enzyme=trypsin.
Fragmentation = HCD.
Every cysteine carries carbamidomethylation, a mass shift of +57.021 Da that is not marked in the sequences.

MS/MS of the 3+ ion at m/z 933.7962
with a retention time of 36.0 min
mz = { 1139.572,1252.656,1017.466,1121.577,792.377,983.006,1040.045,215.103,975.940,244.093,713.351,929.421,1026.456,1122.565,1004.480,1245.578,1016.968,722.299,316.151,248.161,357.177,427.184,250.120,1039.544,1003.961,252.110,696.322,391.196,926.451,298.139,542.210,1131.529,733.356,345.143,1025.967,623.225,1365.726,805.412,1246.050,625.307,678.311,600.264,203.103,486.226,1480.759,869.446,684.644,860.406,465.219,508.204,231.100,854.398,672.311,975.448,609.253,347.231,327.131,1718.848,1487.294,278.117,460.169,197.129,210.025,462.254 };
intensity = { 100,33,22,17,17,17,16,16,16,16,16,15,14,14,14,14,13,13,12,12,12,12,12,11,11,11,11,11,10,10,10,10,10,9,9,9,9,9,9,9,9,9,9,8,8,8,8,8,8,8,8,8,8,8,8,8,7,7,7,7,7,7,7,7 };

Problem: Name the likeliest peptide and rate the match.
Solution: VDTENYILNEENILPLHTNDDVTK
P(correct): 0.99

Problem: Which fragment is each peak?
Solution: 248.161 is y2, 347.231 is y3, 462.254 is y4, 792.377 is y7, 929.421 is y8, 465.219 is y8(2+), 1139.572 is y10, 1252.656 is y11, 1365.726 is y12, 869.446 is y15(2+), 926.451 is y16(2+), 983.006 is y17(2+), 1039.544 is y18(2+), 215.103 is b2, 316.151 is b3, 722.299 is b6, 1121.577 is y10-H2O, 298.139 is b3-H2O, 427.184 is b4-H2O, 542.210 is b5-NH3, 203.103 is internal TE-CO, 231.100 is internal TE, 244.093 is internal EN, 327.131 is internal TEN-H2O, 345.143 is internal TEN, 357.177 is internal LNE, 391.196 is internal NYI, 460.169 is internal DTEN, 508.204 is internal TENY, 1040.045 is y18(2+)+i

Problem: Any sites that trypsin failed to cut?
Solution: None present.